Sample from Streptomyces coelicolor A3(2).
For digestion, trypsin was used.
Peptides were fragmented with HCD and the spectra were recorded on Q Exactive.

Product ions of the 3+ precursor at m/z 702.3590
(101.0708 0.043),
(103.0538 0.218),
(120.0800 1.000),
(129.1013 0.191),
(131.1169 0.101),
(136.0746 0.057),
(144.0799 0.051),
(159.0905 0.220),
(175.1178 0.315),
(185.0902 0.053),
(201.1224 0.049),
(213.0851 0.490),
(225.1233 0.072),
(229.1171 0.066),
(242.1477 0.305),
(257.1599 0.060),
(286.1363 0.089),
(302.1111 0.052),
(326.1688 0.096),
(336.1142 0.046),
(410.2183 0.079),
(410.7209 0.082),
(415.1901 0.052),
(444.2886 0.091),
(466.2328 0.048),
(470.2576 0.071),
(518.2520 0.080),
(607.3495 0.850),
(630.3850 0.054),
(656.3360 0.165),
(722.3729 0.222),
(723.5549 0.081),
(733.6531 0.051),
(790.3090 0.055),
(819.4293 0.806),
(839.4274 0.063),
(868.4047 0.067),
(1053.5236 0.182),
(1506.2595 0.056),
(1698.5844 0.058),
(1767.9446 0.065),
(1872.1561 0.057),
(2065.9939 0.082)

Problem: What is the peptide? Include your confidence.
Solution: LQLDWPDLASFPDYGLVR - confident

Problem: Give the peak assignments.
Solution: 101.0708 (imm(Q)), 120.0800 (imm(F)), 136.0746 (imm(Y)), 159.0905 (imm(W)), 175.1178 (y(1)), 185.0902 (int. PD-CO), 201.1224 (int. LD-CO), 213.0851 (int. PD), 225.1233 (b(2)-NH3), 229.1171 (int. LD), 242.1477 (b(2)), 257.1599 (y(2)-NH3), 302.1111 (int. DW), 326.1688 (int. PDL), 336.1142 (int. DYG), 410.2183 (y(7)++), 410.7209 (y(7)++ 13C), 444.2886 (y(4)), 470.2576 (b(4)), 607.3495 (y(5)), 656.3360 (b(5)), 722.3729 (y(6)), 819.4293 (y(7)), 868.4047 (b(7)), 1053.5236 (y(9))

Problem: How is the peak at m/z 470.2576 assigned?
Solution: Ion b(4) is the peak at m/z 470.2576: the first 4 residues (LQLD), charge 1+.

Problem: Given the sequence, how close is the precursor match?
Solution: We calculate m/z 702.3616, so the error is -3.7 ppm.

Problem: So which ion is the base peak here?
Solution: The ion at m/z 120.0800 is imm(F), corresponding to the immonium ion of phenylalanine.